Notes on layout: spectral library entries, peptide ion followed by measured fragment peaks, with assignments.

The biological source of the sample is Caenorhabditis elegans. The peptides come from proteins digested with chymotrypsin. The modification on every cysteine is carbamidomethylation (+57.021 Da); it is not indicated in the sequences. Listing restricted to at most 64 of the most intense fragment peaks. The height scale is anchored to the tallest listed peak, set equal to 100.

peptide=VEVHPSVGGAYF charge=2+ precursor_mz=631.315
MZ 119.049 INT 2.9
MZ 120.081 INT 27.9 [imm(F)]
MZ 129.102 INT 4.7
MZ 136.076 INT 100.0 [imm(Y)]
MZ 141.066 INT 3.0
MZ 166.087 INT 38.4 [y1]
MZ 183.113 INT 2.5
MZ 201.124 INT 6.0 [a2]
MZ 207.113 INT 4.1
MZ 209.140 INT 3.3 [int(VH-CO)]
MZ 213.160 INT 2.2
MZ 215.140 INT 2.5
MZ 229.119 INT 6.0 [b2]
MZ 235.120 INT 4.6 [int(HP)]
MZ 237.135 INT 3.7 [int(VH)]
MZ 242.150 INT 2.5
MZ 258.109 INT 3.2
MZ 261.124 INT 2.4
MZ 269.125 INT 9.4
MZ 279.135 INT 4.3
MZ 283.144 INT 2.2
MZ 287.136 INT 14.8
MZ 312.123 INT 2.3
MZ 321.156 INT 3.4
MZ 329.150 INT 18.9 [y2]
MZ 339.204 INT 3.1
MZ 341.183 INT 2.1 [int(PSVG)]
MZ 356.199 INT 3.2
MZ 366.178 INT 3.4 [int(EVH)]
MZ 394.174 INT 4.3
MZ 400.220 INT 6.1
MZ 415.230 INT 2.6
MZ 420.226 INT 2.4
MZ 437.252 INT 19.3 [a4]
MZ 441.247 INT 4.2
MZ 451.231 INT 4.5
MZ 455.271 INT 2.8
MZ 465.247 INT 41.5 [b4]
MZ 468.246 INT 2.7
MZ 500.194 INT 3.1
MZ 500.292 INT 3.6
MZ 502.272 INT 3.1
MZ 562.301 INT 2.8 [b5]
MZ 604.310 INT 5.4
MZ 606.301 INT 5.6
MZ 614.295 INT 2.3
MZ 634.334 INT 2.2
MZ 649.332 INT 7.4 [b6]
MZ 705.369 INT 5.6
MZ 720.405 INT 5.2 [a7]
MZ 730.391 INT 6.4 [b7-H2O]
MZ 748.399 INT 8.6 [b7]
MZ 763.375 INT 2.8
MZ 769.366 INT 2.3
MZ 797.385 INT 2.3 [y8]
MZ 805.421 INT 3.9 [b8]
MZ 834.420 INT 3.6
MZ 862.443 INT 33.7 [b9]
MZ 905.486 INT 20.6 [a10]
MZ 915.471 INT 3.7 [b10-H2O]
MZ 933.481 INT 57.2 [b10]
MZ 1019.484 INT 4.2
MZ 1068.550 INT 5.3 [a11]
MZ 1096.543 INT 8.3 [b11]
Match probability: 0.98

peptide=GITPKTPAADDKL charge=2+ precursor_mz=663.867
MZ 129.103 INT 100.0
MZ 143.118 INT 48.8 [a2]
MZ 169.098 INT 6.5 [int(PA)]
MZ 171.113 INT 56.7 [b2]
MZ 199.108 INT 6.2 [int(TP)]
MZ 209.093 INT 7.6
MZ 226.119 INT 26.5
MZ 226.156 INT 62.9 [int(PK)]
MZ 240.135 INT 4.2 [int(PAA)]
MZ 242.150 INT 9.1
MZ 244.130 INT 15.8 [int(DK)]
MZ 249.160 INT 9.7
MZ 254.151 INT 4.9 [b3-H2O]
MZ 257.125 INT 8.0
MZ 260.198 INT 22.0 [y2]
MZ 262.140 INT 3.8
MZ 265.167 INT 4.8
MZ 272.161 INT 17.4 [b3]
MZ 275.136 INT 3.8
MZ 277.155 INT 18.2
MZ 283.177 INT 4.4
MZ 309.193 INT 8.8 [int(TPK-H2O)]
MZ 313.188 INT 4.4
MZ 323.136 INT 10.9
MZ 327.203 INT 30.5 [int(TPK)]
MZ 341.146 INT 4.1
MZ 341.184 INT 5.1 [int(TPAA)]
MZ 355.162 INT 13.3 [int(PAAD)]
MZ 375.225 INT 15.8 [y3]
MZ 410.242 INT 5.3 [b9-H2O 2+]
MZ 428.252 INT 11.8 [int(TPKT)]
MZ 456.211 INT 5.4
MZ 470.190 INT 22.1 [int(PAADD)]
MZ 471.751 INT 5.7
MZ 490.252 INT 7.5 [y4]
MZ 495.295 INT 4.4 [int(PKTPA)]
MZ 548.321 INT 4.4
MZ 561.290 INT 7.4 [y5]
MZ 566.331 INT 5.4 [int(PKTPAA)]
MZ 571.237 INT 7.2
MZ 580.273 INT 4.4
MZ 580.347 INT 4.5 [b6-H2O]
MZ 598.285 INT 18.4 [int(PAADDK)]
MZ 598.358 INT 18.3 [b6]
MZ 616.297 INT 4.8
MZ 681.358 INT 12.0
MZ 699.332 INT 9.0
MZ 711.369 INT 5.9 [y7-H2O]
MZ 729.380 INT 51.0 [y7]
MZ 778.371 INT 4.4
MZ 782.409 INT 4.0
MZ 796.385 INT 14.3
MZ 812.417 INT 7.5 [y8-H2O]
MZ 830.427 INT 25.3 [y8]
MZ 897.434 INT 5.4
MZ 906.469 INT 3.8
MZ 924.480 INT 18.6
MZ 952.511 INT 6.7 [b10]
MZ 958.522 INT 7.4 [y9]
MZ 1037.564 INT 8.3 [y10-H2O]
MZ 1055.576 INT 37.2 [y10]
MZ 1067.538 INT 8.2 [b11]
MZ 1156.622 INT 8.3 [y11]
MZ 1262.663 INT 5.9
Match probability: 0.99

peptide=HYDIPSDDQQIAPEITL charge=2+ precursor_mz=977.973
MZ 169.097 INT 7.3 [int(AP)]
MZ 187.144 INT 5.9
MZ 190.053 INT 10.3
MZ 197.129 INT 4.6
MZ 199.108 INT 21.0 [int(PE-CO)]
MZ 201.088 INT 4.4
MZ 207.113 INT 5.4
MZ 215.139 INT 19.1 [y2-H2O]
MZ 227.103 INT 100.0 [int(PE)]
MZ 233.150 INT 14.4 [y2]
MZ 235.109 INT 4.4
MZ 244.093 INT 5.4 [int(DQ)]
MZ 298.140 INT 19.9 [int(APE)]
MZ 300.120 INT 5.5 [int(PSD)]
MZ 301.130 INT 11.2 [b2]
MZ 312.193 INT 8.3
MZ 340.187 INT 33.7 [int(PEI)]
MZ 346.234 INT 4.9 [y3]
MZ 364.151 INT 6.9
MZ 383.231 INT 10.0
MZ 398.147 INT 17.9 [b3-H2O]
MZ 411.225 INT 4.4 [int(IAPE)]
MZ 415.147 INT 15.8 [int(PSDD)]
MZ 416.157 INT 37.9 [b3]
MZ 423.225 INT 12.3
MZ 435.188 INT 4.9
MZ 441.237 INT 17.5 [int(PEIT)]
MZ 501.247 INT 11.7 [a4]
MZ 529.242 INT 54.9 [b4]
MZ 529.284 INT 5.2
MZ 543.207 INT 12.5 [int(PSDDQ)]
MZ 554.318 INT 7.6 [y5-H2O]
MZ 564.233 INT 5.6
MZ 566.185 INT 4.6
MZ 572.330 INT 20.0 [y5]
MZ 591.247 INT 4.9 [b10-H2O 2+]
MZ 635.272 INT 5.5
MZ 643.367 INT 4.6 [y6]
MZ 654.239 INT 6.0
MZ 671.266 INT 27.8 [int(PSDDQQ)]
MZ 677.314 INT 5.6
MZ 739.332 INT 4.8
MZ 748.355 INT 4.4
MZ 756.355 INT 5.9
MZ 784.349 INT 13.5
MZ 828.356 INT 13.8 [b7]
MZ 855.389 INT 7.2
MZ 943.380 INT 12.4 [b8]
MZ 1028.557 INT 4.4
MZ 1071.442 INT 13.3 [b9]
MZ 1086.412 INT 7.9
MZ 1088.465 INT 8.2
MZ 1141.635 INT 5.5
MZ 1171.510 INT 6.1 [a10]
MZ 1181.489 INT 6.9 [b10-H2O]
MZ 1193.632 INT 8.8
MZ 1199.499 INT 45.4 [b10]
MZ 1270.535 INT 7.2
MZ 1284.588 INT 14.4 [a11]
MZ 1312.586 INT 32.7 [b11]
MZ 1355.625 INT 9.4 [a12]
MZ 1365.614 INT 4.4 [b12-H2O]
MZ 1383.623 INT 28.3 [b12]
MZ 1421.741 INT 5.7
Match probability: 0.99

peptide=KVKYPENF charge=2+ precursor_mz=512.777
MZ 110.071 INT 13.3
MZ 120.081 INT 70.1 [imm(F)]
MZ 129.102 INT 100.0
MZ 136.076 INT 45.1 [imm(Y)]
MZ 165.055 INT 9.7
MZ 166.086 INT 42.1 [y1]
MZ 175.071 INT 10.0
MZ 182.081 INT 20.3
MZ 183.149 INT 19.4
MZ 199.108 INT 13.0 [int(PE-CO)]
MZ 200.071 INT 7.2
MZ 203.121 INT 11.6
MZ 210.160 INT 6.7 [b2-H2O]
MZ 221.092 INT 13.9
MZ 227.103 INT 33.4 [int(PE)]
MZ 228.171 INT 15.1 [b2]
MZ 231.116 INT 7.6
MZ 244.094 INT 5.6 [int(EN)]
MZ 244.130 INT 9.4
MZ 246.076 INT 27.6
MZ 247.144 INT 19.4
MZ 261.124 INT 8.7 [int(YP)]
MZ 263.103 INT 30.6 [y2-NH3]
MZ 274.155 INT 7.8
MZ 280.130 INT 28.2 [y2]
MZ 283.129 INT 15.7
MZ 292.166 INT 9.3 [int(KY)]
MZ 294.698 INT 6.5
MZ 341.146 INT 34.4 [int(PEN)]
MZ 356.267 INT 8.2 [b3]
MZ 359.157 INT 6.7
MZ 359.219 INT 9.1
MZ 363.239 INT 6.6
MZ 364.703 INT 7.5 [b6-NH3 2+]
MZ 390.167 INT 8.3 [int(YPE)]
MZ 391.235 INT 13.6 [int(VKY)]
MZ 407.194 INT 7.4
MZ 419.230 INT 12.7
MZ 461.204 INT 6.6
MZ 473.243 INT 6.4
MZ 478.230 INT 7.9
MZ 488.216 INT 7.2 [y4-H2O]
MZ 489.199 INT 15.0 [y4-NH3]
MZ 491.336 INT 7.6 [a4]
MZ 501.320 INT 29.7 [b4-H2O]
MZ 506.225 INT 50.6 [y4]
MZ 518.263 INT 8.8 [int(KYPE)]
MZ 519.330 INT 20.4 [b4]
MZ 571.325 INT 8.0
MZ 615.279 INT 6.9
MZ 618.311 INT 5.9
MZ 669.290 INT 12.4 [y5]
MZ 700.406 INT 7.5
MZ 717.431 INT 7.5 [a6]
MZ 727.416 INT 9.1 [b6-H2O]
MZ 732.363 INT 6.6
MZ 745.427 INT 38.3 [b6]
MZ 797.386 INT 18.3 [y6]
MZ 842.443 INT 10.3 [b7-NH3]
MZ 859.469 INT 5.9 [b7]
MZ 860.456 INT 20.3
MZ 896.453 INT 9.9 [y7]
MZ 962.504 INT 5.9
MZ 979.530 INT 11.1
Match probability: 0.99